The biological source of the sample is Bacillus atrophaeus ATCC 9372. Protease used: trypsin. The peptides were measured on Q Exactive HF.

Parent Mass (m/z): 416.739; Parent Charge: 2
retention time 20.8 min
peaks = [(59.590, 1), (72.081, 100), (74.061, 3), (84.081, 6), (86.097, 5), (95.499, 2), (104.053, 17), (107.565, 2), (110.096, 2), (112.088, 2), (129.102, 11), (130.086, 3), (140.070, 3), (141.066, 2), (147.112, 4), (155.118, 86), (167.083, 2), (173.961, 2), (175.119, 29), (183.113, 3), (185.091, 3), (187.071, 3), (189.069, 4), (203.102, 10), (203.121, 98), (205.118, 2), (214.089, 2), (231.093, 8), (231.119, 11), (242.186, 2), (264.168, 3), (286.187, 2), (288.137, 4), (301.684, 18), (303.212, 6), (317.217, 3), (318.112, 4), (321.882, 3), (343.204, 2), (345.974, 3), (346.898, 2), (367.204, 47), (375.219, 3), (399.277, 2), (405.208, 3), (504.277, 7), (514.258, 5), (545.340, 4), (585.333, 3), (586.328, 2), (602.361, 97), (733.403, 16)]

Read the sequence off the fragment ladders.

For precursor m/z 416.739 and charge 2+: neutral mass 831.463 Da.

Beginning at water plus a proton (19.018), read the y ions from the C-terminus:
y1 175.119: +156.101 = R
y2 303.212: +128.093 = K
y4 545.340: +242.128 = perhaps E + L/I, or K + N (order unknown)
y5 602.361: +57.021 = G
y6 733.403: +131.042 = M
Step from the last y ion to MH+: 99.07 = V

Here is the b series, read from the N-terminus and starting from a proton (1.007):
b2 231.119: +230.112 = perhaps M + V (order unknown)
b3 288.137: +57.018 = G

The steps fix VMG[242.128]KR, where a mass stands for residues that they leave open.

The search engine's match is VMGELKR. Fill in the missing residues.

EL accounts for the 242.128 gap (calc. 242.127).
Its calculated mass is 831.464 Da, and the precursor gives 831.463.

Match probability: 99%
What each peak is: 72.081 [imm. V]; 84.081 [imm. K-NH3]; 86.097 [imm. L/I]; 104.053 [imm. M]; 112.088 [imm. R-NH3]; 175.119 [y1]; 187.071 [int. GE]; 189.069 [int. MG]; 203.121 [a2]; 231.119 [b2]; 242.186 [int. LK]; 264.168 [y4-H2O^2]; 286.187 [y2-NH3]; 288.137 [b3]; 301.684 [y5^2]; 303.212 [y2]; 318.112 [int. MGE]; 367.204 [y6^2]; 545.340 [y4]; 585.333 [y5-NH3]; 602.361 [y5]; 733.403 [y6]